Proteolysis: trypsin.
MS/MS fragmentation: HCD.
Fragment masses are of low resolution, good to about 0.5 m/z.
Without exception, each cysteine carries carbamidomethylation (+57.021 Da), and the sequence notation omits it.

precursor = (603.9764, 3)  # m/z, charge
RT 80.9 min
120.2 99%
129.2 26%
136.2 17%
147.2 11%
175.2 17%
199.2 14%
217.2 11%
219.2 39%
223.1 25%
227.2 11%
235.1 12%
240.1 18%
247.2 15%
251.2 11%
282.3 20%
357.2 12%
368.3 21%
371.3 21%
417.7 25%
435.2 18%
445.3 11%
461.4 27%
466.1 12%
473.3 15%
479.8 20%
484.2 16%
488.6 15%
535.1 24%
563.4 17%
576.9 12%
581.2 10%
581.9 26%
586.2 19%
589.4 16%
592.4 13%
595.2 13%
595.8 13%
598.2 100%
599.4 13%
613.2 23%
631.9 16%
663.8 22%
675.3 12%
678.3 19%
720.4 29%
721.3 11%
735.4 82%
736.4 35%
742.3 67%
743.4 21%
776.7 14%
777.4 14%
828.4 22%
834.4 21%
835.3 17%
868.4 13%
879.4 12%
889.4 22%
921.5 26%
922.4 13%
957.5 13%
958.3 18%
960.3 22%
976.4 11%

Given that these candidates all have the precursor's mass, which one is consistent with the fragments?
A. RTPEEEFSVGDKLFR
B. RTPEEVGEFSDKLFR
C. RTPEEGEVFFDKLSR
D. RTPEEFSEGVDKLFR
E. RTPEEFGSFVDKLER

RTPEEEFSVGDKLFR, candidate A. Looking at matched b and y ions, we get 24 for A, 11 for B, 7 for C, 16 for D and 8 for E.

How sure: 99%
Peak assignments: 120.2 = F immonium, 175.2 = y1, 368.3 = y6(2+), 417.7 = y7(2+), 435.2 = y3, 445.3 = b7(2+), 461.4 = y8(2+), 484.2 = b4, 488.6 = b8(2+), 535.1 = y9(2+), 563.4 = y4, 598.2 = prec-H2O(3+), 613.2 = b5, 663.8 = y11(2+), 678.3 = y5, 735.4 = y6, 736.4 = y6 iso1, 742.3 = b6, 743.4 = b6 iso1, 834.4 = y7, 889.4 = b7, 921.5 = y8, 922.4 = y8 iso1, 958.3 = b8-H2O, 976.4 = b8